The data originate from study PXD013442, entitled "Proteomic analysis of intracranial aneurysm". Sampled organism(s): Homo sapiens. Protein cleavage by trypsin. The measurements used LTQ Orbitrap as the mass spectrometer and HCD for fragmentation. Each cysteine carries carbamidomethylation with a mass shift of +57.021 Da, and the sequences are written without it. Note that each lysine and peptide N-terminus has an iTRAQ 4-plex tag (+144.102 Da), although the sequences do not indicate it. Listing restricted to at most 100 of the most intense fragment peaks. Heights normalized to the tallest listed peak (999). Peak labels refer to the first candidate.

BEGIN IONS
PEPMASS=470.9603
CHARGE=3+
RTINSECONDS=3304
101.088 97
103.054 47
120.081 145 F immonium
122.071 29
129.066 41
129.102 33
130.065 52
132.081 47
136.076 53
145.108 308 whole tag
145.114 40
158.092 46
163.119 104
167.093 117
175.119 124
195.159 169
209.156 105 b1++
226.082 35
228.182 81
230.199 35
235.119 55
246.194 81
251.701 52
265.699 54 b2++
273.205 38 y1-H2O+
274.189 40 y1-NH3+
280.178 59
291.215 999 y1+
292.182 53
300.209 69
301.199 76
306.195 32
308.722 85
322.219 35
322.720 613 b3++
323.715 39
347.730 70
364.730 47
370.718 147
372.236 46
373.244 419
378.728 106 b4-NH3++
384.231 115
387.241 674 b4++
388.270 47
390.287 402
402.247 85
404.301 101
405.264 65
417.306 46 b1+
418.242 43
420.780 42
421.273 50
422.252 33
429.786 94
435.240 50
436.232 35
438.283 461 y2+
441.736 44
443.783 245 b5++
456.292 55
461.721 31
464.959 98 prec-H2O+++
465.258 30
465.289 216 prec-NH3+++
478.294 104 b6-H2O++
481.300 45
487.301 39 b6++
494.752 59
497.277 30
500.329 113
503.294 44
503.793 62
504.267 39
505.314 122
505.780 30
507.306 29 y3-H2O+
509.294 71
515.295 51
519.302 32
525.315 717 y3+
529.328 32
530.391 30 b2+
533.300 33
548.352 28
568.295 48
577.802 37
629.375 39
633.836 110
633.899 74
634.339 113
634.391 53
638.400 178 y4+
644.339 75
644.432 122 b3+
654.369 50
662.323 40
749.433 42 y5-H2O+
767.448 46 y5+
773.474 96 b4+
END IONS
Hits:
1. KLNELSFK (very high, 99%)
Modified residues: only the fixed ones; Error: -1.2 ppm; Matched intensity: 51%; Bonds covered: 7 of 7; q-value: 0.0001; Precursor neutral mass: 1409.859 Da